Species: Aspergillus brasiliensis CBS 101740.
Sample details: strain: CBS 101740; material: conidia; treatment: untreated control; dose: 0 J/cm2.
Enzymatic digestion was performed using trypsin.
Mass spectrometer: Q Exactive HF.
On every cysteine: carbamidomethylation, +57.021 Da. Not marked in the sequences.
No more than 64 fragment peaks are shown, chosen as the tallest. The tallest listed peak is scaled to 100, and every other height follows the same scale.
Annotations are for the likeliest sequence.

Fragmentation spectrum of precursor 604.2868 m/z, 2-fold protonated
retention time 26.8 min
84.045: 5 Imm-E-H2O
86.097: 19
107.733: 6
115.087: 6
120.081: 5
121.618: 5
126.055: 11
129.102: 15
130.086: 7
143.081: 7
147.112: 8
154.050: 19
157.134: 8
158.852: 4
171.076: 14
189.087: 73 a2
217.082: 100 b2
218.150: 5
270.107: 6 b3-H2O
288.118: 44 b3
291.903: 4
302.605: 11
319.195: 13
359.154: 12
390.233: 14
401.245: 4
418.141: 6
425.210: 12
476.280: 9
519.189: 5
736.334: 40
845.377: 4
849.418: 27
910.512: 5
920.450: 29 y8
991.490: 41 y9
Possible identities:
#1 DTAQSSREASR, probability 60%
Neutral mass: 1206.559 Da